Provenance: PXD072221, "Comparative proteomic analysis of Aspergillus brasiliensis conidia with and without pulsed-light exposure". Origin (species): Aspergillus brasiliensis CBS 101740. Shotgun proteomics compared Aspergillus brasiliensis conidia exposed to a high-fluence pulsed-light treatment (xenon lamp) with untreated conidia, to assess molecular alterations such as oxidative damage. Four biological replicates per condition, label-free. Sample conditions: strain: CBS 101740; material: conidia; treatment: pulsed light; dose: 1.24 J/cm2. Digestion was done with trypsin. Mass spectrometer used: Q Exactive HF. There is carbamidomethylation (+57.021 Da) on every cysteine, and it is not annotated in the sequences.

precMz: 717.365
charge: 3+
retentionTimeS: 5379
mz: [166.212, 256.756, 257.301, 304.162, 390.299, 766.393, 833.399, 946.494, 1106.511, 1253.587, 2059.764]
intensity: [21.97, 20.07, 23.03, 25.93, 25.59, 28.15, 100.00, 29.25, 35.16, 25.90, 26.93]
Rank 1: AAIDGGLSVIFCIGETLEER
Chance of being right: 90%
Other candidates: none
Chemical formula: C93H152N24O32S
Intensity explained: 60%
Observed mass: 2149.073 Da
Residues whose order the peaks leave open: A1-I10, G14-E18, E19-R20
Assigned peaks: {"304.162": "y2+", "833.399": "y7+", "946.494": "y8+", "1106.511": "y9+", "1253.587": "y10+"}